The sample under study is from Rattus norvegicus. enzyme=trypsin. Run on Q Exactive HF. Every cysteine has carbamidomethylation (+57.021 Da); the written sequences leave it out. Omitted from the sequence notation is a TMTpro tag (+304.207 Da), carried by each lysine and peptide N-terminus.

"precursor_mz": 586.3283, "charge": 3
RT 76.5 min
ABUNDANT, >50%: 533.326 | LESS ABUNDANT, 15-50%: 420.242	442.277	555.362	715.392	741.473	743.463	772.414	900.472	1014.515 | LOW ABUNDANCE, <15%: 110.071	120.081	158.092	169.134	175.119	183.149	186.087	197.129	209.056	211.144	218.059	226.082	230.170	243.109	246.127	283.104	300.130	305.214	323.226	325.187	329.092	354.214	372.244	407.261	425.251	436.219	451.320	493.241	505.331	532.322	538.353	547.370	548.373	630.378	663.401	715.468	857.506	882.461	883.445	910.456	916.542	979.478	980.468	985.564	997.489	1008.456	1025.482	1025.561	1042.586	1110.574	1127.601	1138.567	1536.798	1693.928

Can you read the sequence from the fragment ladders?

The precursor has m/z 586.3283 and charge 3+, which gives a neutral mass of 1755.963 Da.

y ladder, starting at 19.018 for water plus a proton, read from the C-terminus:
y1 175.119: +156.101 = R
y? 442.277: +267.158 = a gap, not read here
y? 555.362: +113.085 = L/I
y? 715.392: +160.030 = C(+57.02)
y? 772.414: +57.022 = G
y? 900.472: +128.058 = Q
y? 1014.515: +114.043 = N
y? 1127.601: +113.086 = L/I
Last y ion to MH+: 629.37 = a gap, not read here

b series read N-terminus first; origin at a proton (1.007):
b1 420.242: +419.235 = D with the terminal +304.21
b2 533.326: +113.084 = L/I
b3 630.378: +97.052 = P
b4 743.463: +113.085 = L/I
b5 857.506: +114.043 = N
b6 985.564: +128.058 = Q
b7 1042.586: +57.022 = G

The steps fix DLPLNQGCL{267.158}R, where a mass stands for residues that they leave open. Any L could be I.

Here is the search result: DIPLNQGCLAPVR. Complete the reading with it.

The gap of 267.158 is APV, calculated 267.158.
Total: 1755.963 Da calculated, 1755.963 Da from the precursor.

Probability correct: 0.99
Assignments: y1 (175.119), y4 (442.277), y5 (555.362), y6 (715.392), y7 (772.414), y8 (900.472), y9 (1014.515), y10 (1127.601), b1 (420.242), b2 (533.326), b3 (630.378), b4 (743.463), b5 (857.506), b6 (985.564), b7 (1042.586), y1-17 (158.092), y3-17 (354.214), y4-17 (425.251), y8-17 (883.445), y9-17 (997.489), y10-17 (1110.574), b7-17 (1025.561), a2 (505.331), a4 (715.468), internal PV-28 (169.134), internal IP-28 (183.149), internal QG (186.087), internal PV (197.129), internal IP (211.144), internal GC (218.059), internal NQ (243.109), internal NQG (300.130), internal PLN (325.187), cleaved tag (305.214)